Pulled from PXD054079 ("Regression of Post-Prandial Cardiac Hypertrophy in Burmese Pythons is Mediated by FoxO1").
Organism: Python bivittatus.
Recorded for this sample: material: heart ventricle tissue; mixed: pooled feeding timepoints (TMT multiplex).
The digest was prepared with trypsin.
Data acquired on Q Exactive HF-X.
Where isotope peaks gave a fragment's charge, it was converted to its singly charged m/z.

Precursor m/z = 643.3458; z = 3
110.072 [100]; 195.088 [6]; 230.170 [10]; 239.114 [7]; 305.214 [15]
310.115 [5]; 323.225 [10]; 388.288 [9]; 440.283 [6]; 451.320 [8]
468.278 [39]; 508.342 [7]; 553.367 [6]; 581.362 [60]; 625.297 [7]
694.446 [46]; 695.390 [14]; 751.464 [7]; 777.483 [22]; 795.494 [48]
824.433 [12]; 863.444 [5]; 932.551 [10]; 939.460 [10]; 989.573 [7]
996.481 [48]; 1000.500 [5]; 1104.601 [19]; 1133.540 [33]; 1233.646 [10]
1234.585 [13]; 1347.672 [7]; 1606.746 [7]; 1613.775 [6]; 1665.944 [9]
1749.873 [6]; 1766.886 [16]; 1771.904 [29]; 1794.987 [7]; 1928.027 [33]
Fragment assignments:
ion	m/z
immonium H	110.072
b2+	581.362
y6+	996.481
b4+	795.494
b3+	694.446
b1+	468.278
y7+	1133.540
precursor+	1928.027
b4-H2O+	777.483
b7+	1104.601
whole tag	305.214
y3+	695.390
y8+	1234.585
y4+	824.433
y5+	939.460
b8+	1233.646
b5+	932.551
b9+	1665.944
b10+	1794.987
y9+	1347.672
TH internal	239.114
b6+	989.573
HG internal	195.088
a1+	440.283
a2+	553.367
HGD internal	310.115
Ranking:
#1 (tmtpro)-YIITHGDEK(tmtpro)ED (very strong)
Modifications: a TMTpro tag on the N-terminus and a TMTpro tag on K9
Formula: C73[13C]14H136N16[15N]4O28
Theoretical neutral mass: 1927.0184 Da
Error: -1.5 ppm
Bonds covered: 10 of 10
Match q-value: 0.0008
Neutral mass: 1927.016 Da
Cleavage: one end was not made by the enzyme